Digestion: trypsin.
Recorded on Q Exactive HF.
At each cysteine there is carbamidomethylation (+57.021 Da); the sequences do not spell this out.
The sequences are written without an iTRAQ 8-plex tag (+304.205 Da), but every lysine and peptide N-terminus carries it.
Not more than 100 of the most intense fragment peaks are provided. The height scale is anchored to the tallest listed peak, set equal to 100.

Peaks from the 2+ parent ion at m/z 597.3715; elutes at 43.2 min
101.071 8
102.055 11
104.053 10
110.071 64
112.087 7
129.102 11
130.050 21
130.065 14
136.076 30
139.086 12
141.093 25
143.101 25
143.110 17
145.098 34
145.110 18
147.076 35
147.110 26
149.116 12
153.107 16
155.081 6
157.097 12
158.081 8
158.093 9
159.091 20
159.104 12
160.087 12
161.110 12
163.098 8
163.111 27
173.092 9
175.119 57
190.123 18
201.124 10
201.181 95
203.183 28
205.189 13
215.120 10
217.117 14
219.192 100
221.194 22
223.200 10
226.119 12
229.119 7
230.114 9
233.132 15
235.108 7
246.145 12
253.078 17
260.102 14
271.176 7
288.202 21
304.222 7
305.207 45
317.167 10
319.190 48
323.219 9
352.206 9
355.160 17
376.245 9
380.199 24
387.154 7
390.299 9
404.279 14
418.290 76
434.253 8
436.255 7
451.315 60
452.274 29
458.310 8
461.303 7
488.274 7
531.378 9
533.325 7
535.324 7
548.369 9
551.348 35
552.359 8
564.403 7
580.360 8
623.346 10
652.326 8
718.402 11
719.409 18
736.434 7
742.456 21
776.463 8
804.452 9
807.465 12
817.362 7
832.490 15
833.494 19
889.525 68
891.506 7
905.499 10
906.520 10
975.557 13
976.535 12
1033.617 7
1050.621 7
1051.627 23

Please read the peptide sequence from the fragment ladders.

The precursor, m/z 597.3715 with charge state 2+, has neutral mass 1192.728 Da.

y series, C-terminal end first, starting from the mass of water plus a proton (19.018):
y1 175.119: +156.101 = R
y2 288.202: +113.083 = L/I
y4 458.310: +170.108 = perhaps A + V, or G + L/I (order unknown)
y? 742.456: +284.146 = perhaps F + H, or Q + R (order unknown)
Subtracting the last y ion from MH+: 451.28 = F with the terminal +304.21

The b-ion series, read from the N-terminus, with a start of 1.007 (one proton):
b1 452.274: +451.267 = F with the terminal +304.21
b3 623.346: +171.072 = perhaps G + N (order unknown)
b4 736.434: +113.088 = L/I
b5 807.465: +71.031 = A
Spacing between the final b ion and MH+ minus water: 368.26 = a gap that this step does not resolve

From b 807.465, y 288.202 and the neutral mass: 99.08 = V

What the steps support is F[171.072 Da]LAVLR; they leave the rest open. L is written for L/I.

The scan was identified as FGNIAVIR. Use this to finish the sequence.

171.072 Da is GN, whose residues add up to 171.064.
Peptide mass: 1192.723 Da (calculated).

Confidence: near certain, 98%
Peak labels: imm R-NH3 (112.087); y1-NH3 (158.093); y1 (175.119); y2-NH3 (271.176); y2 (288.202); b1 (452.274); y4 (458.310); b3 (623.346); b4-NH3 (719.409); b4 (736.434); y7 (742.456); b5 (807.465)